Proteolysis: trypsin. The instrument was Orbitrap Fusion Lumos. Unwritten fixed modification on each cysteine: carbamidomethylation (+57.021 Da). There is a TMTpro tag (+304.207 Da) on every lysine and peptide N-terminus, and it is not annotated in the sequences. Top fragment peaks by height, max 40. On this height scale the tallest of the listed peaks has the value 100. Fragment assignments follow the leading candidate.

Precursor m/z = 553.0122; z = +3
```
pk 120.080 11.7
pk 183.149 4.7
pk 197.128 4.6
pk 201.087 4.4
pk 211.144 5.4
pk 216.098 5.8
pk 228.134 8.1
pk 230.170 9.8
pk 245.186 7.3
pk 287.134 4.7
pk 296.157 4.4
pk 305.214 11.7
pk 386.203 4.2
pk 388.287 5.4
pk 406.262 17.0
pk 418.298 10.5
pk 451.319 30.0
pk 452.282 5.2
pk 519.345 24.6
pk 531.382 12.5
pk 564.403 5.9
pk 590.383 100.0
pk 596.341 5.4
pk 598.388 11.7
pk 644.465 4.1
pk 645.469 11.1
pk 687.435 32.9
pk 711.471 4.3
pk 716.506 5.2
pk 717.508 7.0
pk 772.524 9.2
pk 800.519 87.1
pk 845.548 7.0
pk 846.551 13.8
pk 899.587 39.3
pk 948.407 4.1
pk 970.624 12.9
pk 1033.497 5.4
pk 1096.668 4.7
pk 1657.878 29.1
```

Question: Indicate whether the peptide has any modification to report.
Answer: None to report.

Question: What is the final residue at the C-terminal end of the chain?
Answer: L/I (leucine or isoleucine).

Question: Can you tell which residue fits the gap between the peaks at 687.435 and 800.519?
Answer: gap=113.084; residue=leucine or isoleucine (L/I); residue mass=113.084

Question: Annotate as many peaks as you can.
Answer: 183.149 (int PL-28), 211.144 (int PL), 216.098 (int ASG), 228.134 (int VQ), 245.186 (y2), 287.134 (int ASGA), 305.214 (cleaved tag), 406.262 (b1), 519.345 (b2), 590.383 (b3), 687.435 (b4), 772.524 (a5), 800.519 (b5), 899.587 (b6), 970.624 (b7), 1096.668 (b9-18)

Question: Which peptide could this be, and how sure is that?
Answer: TIAPLVASGAVQLI
Posterior probability: 0.99
Other candidates: none

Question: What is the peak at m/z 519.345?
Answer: Ion: b2. m/z: 519.345. Corresponds to the first 2 residues (TI), charge 1+.

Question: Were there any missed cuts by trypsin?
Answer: Count: 0.

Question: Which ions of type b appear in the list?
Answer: b1, b2, b3, b4, b5, b6 and b7.

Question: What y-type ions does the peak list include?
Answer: y2.